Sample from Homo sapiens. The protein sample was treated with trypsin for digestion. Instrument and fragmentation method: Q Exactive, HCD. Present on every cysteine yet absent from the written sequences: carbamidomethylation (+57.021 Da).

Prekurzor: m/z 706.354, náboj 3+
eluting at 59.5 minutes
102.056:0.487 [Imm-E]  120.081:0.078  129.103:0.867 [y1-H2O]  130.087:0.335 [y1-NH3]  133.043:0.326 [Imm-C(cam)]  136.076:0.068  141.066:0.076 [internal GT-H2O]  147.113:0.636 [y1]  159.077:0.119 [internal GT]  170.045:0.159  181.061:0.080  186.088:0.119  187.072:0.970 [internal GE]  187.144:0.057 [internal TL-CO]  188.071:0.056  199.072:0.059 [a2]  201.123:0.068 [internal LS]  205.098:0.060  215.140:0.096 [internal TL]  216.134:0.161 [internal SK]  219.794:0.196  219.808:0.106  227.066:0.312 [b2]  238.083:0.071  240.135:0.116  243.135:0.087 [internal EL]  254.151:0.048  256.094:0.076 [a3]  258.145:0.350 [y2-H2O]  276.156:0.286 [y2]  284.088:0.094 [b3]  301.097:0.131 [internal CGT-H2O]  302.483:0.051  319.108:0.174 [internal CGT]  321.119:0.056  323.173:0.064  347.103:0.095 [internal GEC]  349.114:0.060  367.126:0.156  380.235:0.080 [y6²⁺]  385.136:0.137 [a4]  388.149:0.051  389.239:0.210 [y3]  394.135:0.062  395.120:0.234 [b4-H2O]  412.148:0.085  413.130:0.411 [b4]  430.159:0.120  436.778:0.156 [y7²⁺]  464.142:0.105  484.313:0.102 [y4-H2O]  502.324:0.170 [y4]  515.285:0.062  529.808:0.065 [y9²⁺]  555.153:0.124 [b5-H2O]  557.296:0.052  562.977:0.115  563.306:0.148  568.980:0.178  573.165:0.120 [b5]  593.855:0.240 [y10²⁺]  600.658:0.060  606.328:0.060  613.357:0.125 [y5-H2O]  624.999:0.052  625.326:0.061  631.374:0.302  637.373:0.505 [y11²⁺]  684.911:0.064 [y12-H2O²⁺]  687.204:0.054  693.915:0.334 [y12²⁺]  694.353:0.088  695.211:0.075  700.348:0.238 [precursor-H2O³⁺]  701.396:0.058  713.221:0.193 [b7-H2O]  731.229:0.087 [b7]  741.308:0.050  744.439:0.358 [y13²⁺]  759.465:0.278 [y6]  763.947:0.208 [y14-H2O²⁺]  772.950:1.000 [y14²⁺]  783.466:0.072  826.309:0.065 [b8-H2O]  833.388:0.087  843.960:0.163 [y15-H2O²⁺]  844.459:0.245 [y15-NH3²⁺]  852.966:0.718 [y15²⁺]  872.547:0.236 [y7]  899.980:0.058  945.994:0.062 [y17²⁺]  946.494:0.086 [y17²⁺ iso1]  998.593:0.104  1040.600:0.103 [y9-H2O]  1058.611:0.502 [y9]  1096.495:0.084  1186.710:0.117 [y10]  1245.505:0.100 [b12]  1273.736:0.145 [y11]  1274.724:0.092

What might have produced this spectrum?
{"[Gln->pyro-Glu]-QDGECGTLSKGELKELLEK": 0.99}

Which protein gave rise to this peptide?
Filaggrin-2 (FLG2, Q5D862), residues 21 to 39.

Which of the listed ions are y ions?
y1, y2, y3, y4, y6, y7, y9, y10, y11, y12, y13, y14, y15 and y17.